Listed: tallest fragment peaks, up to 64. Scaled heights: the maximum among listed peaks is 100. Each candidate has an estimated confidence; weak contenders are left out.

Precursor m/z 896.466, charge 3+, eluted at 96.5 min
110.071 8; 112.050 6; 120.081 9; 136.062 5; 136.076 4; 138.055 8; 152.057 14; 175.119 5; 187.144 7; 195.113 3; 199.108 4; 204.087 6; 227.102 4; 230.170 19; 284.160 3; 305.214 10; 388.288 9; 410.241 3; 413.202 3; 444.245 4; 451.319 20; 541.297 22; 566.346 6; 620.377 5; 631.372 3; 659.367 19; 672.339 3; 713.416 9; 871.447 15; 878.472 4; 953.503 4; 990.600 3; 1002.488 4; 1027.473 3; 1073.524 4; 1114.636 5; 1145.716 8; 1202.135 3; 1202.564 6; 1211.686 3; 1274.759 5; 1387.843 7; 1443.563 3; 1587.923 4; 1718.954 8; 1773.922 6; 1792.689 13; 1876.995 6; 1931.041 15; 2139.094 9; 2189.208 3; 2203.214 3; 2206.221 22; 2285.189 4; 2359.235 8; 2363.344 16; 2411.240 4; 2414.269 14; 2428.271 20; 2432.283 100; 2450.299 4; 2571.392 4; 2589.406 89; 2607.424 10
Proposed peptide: [Acetyl]-S[Phospho]DK[TMTpro]PDMAEIEK[TMTpro]FDK[TMTpro], 99%
Explained intensity: 27%
Backbone bonds with an ion: 10 of 13
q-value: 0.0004
Protein: Thymosin beta-4 (Tmsb4x, P62329)
Residues: 2-15
Taxon: Rattus norvegicus
Neutral mass: 2686.376 Da
Peak identities: F immonium (120.081); cleaved tag (305.214); y1 (451.319); y2 (566.346); b3-H3PO4 (659.367); y3 (713.416); b5-H3PO4 (871.447); b6-H3PO4 (1002.488); b7-H3PO4 (1073.524); y4 (1145.716); b8-H3PO4 (1202.564); y5 (1274.759); y6 (1387.843); y8 (1587.923); y9 (1718.954); b11-H3PO4 (1876.995); y11 (1931.041); b13-H3PO4 (2139.094); y12 (2363.344)

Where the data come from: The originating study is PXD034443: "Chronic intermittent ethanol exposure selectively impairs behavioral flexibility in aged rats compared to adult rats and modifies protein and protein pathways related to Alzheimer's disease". In terms of species, the sample is from Rattus norvegicus. The sample: material: hippocampus; time: young adult (8 weeks old at start); extract: phosphopeptide enrichment; tmt mix: ethanol gavage and water gavage rats; fraction: 10. Cleavage enzyme: trypsin. Analysis was carried out on Q Exactive HF.